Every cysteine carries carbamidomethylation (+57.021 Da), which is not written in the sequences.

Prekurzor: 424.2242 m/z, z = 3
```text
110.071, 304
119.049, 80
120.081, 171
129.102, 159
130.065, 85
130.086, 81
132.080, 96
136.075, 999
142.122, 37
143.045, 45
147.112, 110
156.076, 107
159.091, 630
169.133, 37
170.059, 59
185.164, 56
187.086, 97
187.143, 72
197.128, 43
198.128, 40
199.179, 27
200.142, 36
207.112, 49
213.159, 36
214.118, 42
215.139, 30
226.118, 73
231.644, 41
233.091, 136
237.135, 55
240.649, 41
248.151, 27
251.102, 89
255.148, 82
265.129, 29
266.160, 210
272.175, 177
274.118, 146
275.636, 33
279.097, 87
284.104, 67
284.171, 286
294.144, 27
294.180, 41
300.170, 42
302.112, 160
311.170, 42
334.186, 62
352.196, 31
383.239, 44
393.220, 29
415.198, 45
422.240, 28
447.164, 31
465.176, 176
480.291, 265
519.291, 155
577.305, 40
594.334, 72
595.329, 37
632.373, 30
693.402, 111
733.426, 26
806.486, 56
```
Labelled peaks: 147.112 = y1, 284.171 = y2, 383.239 = y3, 480.291 = y4, 240.649 = y4(2+), 594.334 = y5, 693.402 = y6, 806.486 = y7, 279.097 = b2, 465.176 = b3, 129.102 = y1-H2O, 130.086 = y1-NH3, 266.160 = y2-H2O, 577.305 = y5-NH3, 447.164 = b3-H2O, 251.102 = a2, 169.133 = PV-CO internal, 185.164 = IV-CO internal, 197.128 = PV internal, 213.159 = IV internal, 214.118 = VN internal, 237.135 = VH internal, 272.175 = WI-CO internal, 274.118 = N[Deamidated]W-CO internal, 300.170 = WI internal, 302.112 = N[Deamidated]W internal, 311.170 = VNP internal, 334.186 = PVH internal, 415.198 = N[Deamidated]WI internal, 110.071 = imm. H, 136.075 = imm. Y, 159.091 = imm. W
Candidate: YN[Deamidated]WIVNPVHK [98%]
Modified residues: deamidation on N2 | Chemical formula: C61H87N15O15 | Calculated monoisotopic mass: 1269.6506 Da | Bond coverage: 8 of 9 | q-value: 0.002 | Precursor neutral mass: 1269.651 Da | Order not shown by the fragments: Y1-N2

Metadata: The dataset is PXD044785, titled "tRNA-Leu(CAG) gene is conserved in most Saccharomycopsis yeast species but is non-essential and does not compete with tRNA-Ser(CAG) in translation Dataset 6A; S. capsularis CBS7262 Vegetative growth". Taxonomy: Saccharomycopsis capsularis. Experimental condition: strain: CBS7262; material: cells; time: vegetative growth, 3 days; medium: YPD agar. The protease used was trypsin. Measured on Q Exactive (HCD).